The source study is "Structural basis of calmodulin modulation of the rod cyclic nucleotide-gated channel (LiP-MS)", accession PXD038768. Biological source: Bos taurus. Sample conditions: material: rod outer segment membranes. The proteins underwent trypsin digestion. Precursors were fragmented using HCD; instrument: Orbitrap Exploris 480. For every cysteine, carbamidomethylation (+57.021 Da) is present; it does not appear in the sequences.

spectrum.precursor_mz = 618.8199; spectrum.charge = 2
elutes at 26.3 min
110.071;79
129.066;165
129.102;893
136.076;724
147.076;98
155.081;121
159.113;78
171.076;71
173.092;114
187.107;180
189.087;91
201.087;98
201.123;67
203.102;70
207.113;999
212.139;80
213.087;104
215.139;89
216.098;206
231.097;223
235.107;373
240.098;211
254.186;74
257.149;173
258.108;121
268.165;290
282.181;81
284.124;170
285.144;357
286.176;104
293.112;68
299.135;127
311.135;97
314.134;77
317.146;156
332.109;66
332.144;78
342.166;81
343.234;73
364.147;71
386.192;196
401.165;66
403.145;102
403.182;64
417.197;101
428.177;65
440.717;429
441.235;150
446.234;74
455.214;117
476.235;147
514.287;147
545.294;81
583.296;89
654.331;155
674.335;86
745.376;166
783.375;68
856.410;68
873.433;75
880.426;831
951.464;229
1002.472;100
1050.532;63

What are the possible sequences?
VSVAPEAHSSPR, very strong, 99%

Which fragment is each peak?
880.426 y_8; 440.717 y_8++; 268.165 b_3-H2O; 951.464 y_9; 187.107 b_2; 654.331 y_6; 476.235 y_9++; 286.176 b_3; 583.296 y_5; 110.071 H immonium; 159.113 a_2; 446.234 y_4; 783.375 y_7; 1050.532 y_10

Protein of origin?
Cyclic nucleotide-gated channel beta-1 (CNGB1, Q28181), residues 86 to 97; number of other genes with the same peptide: 1.